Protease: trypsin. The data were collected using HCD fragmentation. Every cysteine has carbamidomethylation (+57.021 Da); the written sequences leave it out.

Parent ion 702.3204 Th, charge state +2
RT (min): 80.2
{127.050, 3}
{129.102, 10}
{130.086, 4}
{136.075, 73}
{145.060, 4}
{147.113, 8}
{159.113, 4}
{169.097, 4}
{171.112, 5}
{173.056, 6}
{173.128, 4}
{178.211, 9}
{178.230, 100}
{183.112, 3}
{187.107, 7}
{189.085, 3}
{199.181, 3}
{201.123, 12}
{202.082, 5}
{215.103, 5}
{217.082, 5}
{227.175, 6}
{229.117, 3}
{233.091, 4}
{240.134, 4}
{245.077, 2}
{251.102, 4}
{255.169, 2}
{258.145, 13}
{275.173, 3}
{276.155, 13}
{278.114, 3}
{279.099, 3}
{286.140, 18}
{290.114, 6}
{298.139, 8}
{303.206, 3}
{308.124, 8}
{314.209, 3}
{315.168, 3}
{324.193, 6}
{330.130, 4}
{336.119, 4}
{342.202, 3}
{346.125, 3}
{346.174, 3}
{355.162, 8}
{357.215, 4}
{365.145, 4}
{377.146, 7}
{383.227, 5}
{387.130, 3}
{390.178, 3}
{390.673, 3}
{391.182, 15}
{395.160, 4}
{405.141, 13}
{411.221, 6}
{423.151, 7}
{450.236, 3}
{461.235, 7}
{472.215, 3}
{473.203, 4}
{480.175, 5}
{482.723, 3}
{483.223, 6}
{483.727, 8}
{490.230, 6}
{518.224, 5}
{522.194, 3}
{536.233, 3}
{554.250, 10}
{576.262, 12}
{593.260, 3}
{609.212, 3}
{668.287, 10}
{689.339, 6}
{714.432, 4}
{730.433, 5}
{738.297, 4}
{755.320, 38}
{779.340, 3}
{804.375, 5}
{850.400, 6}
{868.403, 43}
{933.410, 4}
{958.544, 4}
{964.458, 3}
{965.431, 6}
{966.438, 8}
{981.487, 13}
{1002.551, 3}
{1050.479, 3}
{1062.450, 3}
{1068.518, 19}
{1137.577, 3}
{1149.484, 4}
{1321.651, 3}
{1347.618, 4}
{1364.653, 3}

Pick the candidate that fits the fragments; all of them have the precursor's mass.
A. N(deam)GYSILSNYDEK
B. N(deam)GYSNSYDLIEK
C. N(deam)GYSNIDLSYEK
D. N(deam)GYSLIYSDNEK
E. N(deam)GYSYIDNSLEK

A. b and y ions that find a matching peak: 14 for A, 7 for B, 8 for C, 10 for D and 7 for E.

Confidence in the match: 99%
Ions assigned:
y1-H2O	129.102
y1-NH3	130.086
imm(Y)	136.075
a2	145.060
y1	147.113
b2	173.056
internal SI-CO	173.128
internal SI-H2O	183.112
internal IL-CO	199.181
internal SI	201.123
internal SN	202.082
internal DE-CO	217.082
internal IL	227.175
internal YS-H2O	233.091
internal DE	245.077
internal YS	251.102
y2-H2O	258.145
y2	276.155
internal NY	278.114
internal YD	279.099
a3	308.124
internal SIL	314.209
internal LSN	315.168
b3	336.119
internal SNY	365.145
y3	391.182
b4-H2O	405.141
b4	423.151
internal SNYD	480.175
b5-H2O	518.224
b5	536.233
y4	554.250
y5	668.287
y6-NH3	738.297
y6	755.320
b8	850.400
y7	868.403
y8-NH3	964.458
y8	981.487
y9	1068.518